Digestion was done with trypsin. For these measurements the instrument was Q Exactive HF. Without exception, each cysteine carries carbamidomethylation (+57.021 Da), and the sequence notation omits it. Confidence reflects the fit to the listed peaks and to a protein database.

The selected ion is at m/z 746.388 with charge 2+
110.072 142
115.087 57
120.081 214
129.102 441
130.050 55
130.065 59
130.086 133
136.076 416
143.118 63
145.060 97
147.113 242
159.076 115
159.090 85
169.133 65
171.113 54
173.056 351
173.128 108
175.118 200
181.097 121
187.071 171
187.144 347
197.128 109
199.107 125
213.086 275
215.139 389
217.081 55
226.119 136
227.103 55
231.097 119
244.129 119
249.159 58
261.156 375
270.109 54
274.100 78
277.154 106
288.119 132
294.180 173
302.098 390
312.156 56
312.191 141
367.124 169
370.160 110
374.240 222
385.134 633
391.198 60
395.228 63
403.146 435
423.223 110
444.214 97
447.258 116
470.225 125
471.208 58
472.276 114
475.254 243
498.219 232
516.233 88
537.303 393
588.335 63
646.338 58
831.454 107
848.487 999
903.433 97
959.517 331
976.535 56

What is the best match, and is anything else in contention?
DGETLQPTIYLNK
Certainty: 0.99
Could also be: none close

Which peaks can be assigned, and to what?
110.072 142 none
115.087 57 none
120.081 214 none
129.102 441 y1-H2O
130.050 55 none
130.065 59 none
130.086 133 y1-NH3
136.076 416 imm(Y)
143.118 63 none
145.060 97 a2
147.113 242 y1
159.076 115 int(GE-CO)
159.090 85 none
169.133 65 none
171.113 54 int(PT-CO)
173.056 351 b2
173.128 108 none
175.118 200 none
181.097 121 int(PT-H2O)
187.071 171 int(GE)
187.144 347 int(TL-CO)
197.128 109 int(TL-H2O)
199.107 125 int(PT)
213.086 275 int(ET-H2O)
215.139 389 int(TL)
217.081 55 none
226.119 136 int(QP)
227.103 55 none
231.097 119 int(ET)
244.129 119 y2-NH3
249.159 58 int(IY-CO)
261.156 375 y2
270.109 54 int(GET-H2O)
274.100 78 a3
277.154 106 int(IY)
288.119 132 int(GET)
294.180 173 int(PTI-H2O)
302.098 390 b3
312.156 56 none
312.191 141 int(PTI)
367.124 169 none
370.160 110 none
374.240 222 y3
385.134 633 b4-H2O
391.198 60 int(YLN)
395.228 63 none
403.146 435 b4
423.223 110 none
444.214 97 none
447.258 116 none
470.225 125 none
471.208 58 none
472.276 114 none
475.254 243 int(PTIY)
498.219 232 b5-H2O
516.233 88 b5
537.303 393 y4
588.335 63 int(PTIYL)
646.338 58 none
831.454 107 y7-NH3
848.487 999 y7
903.433 97 none
959.517 331 y8-NH3
976.535 56 none

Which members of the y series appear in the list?
y1, y2, y3, y4 and y7.

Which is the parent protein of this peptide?
uracil phosphoribosyltransferase (LOC100797953, I1JLN6), residues 256 to 268; it is shared, with other genes numbering 1.

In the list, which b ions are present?
b2, b3, b4 and b5.

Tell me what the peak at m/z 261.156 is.
The peak at m/z 261.156 is the ion y2, which here means the last 2 residues (NK), charge 1+.